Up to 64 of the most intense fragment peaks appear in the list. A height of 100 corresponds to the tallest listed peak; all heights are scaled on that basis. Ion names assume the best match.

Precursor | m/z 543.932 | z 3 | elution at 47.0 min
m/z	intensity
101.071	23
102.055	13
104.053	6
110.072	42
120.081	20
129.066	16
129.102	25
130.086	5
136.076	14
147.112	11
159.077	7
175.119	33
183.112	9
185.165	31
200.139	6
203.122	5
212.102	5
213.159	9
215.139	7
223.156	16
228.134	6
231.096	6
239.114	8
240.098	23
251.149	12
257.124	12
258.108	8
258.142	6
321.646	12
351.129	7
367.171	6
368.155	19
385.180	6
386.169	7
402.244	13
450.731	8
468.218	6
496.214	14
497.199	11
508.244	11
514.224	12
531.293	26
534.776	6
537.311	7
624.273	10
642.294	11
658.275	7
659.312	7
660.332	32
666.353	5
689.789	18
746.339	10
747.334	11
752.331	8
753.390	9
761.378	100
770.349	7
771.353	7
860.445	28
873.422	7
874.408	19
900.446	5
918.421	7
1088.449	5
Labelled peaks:
175.119 y1 +R
402.244 y3 +NL
531.293 y4 +E
660.332 y5 +E
761.378 y6 +T
860.445 y7 +V
257.124 b2 +QQ
385.180 b3 +Q
514.224 b4 +E
770.349 b6 +QQ
239.114 b2-H2O
240.098 b2-NH3
367.171 b3-H2O
368.155 b3-NH3
496.214 b4-H2O
497.199 b4-NH3
624.273 b5-H2O
752.331 b6-H2O
101.071 a1
200.139 QV-CO internal
228.134 QV internal
231.096 TE internal
258.108 QE internal
386.169 QQE internal
102.055 immonium E
Candidate: QQQEQQVTEENLR
Estimated confidence: confident
Calculated mass: 1628.7754 Da
Explained intensity: 50%
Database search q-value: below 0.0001
From protein: Plasmalemma vesicle-associated protein (Plvap, Q91VC4)
Protein positions: 206-218
Protein's organism: Mus musculus

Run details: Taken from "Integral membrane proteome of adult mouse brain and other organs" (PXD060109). The sample analysed here came from Mus musculus. Experimental condition: genotype: wild type; material: lung; extract: integral membrane fraction (carbonate-extracted); time: adult. Cleaved with trypsin.